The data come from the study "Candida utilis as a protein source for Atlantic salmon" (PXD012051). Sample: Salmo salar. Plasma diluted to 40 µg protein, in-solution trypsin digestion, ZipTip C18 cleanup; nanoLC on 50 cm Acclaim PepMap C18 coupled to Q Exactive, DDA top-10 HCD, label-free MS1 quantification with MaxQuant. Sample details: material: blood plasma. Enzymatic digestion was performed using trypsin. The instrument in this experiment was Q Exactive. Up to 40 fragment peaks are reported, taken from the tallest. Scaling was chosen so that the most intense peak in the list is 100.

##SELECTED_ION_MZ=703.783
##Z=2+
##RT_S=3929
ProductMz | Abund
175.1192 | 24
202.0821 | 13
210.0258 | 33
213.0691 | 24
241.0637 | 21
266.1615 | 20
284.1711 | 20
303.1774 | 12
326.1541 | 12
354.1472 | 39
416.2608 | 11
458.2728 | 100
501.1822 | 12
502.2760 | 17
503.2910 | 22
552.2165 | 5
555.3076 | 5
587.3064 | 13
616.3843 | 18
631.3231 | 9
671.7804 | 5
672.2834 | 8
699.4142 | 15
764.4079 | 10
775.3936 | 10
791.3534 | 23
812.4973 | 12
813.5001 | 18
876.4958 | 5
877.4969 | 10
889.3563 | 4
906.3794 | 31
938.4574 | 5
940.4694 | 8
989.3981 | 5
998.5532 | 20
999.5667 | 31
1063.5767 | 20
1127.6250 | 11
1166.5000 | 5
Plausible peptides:
#1 C[Pyro-carbamidomethyl]PLM[Oxidation]DC[Carbamidomethyl]EFAHK (moderate, 75%)
#2 something else (very weak, 25%)
Precursor neutral mass: 1405.551 Da
Assigned peaks:
| m/z | ion |
|---|---|
| 213.0691 | a2 |
| 241.0637 | b2 |
| 266.1615 | y2-H2O |
| 284.1711 | y2 |
| 326.1541 | a3 |
| 354.1472 | b3 |
| 501.1822 | b4 |
| 502.2760 | y4 |
| 631.3231 | y5 |
| 671.7804 | p-CH4SO++ |
| 672.2834 | p-CH4SO++ iso1 |
| 791.3534 | y6 |
| 889.3563 | y7-NH3 |
| 906.3794 | y7 |
| 1166.5000 | y9 |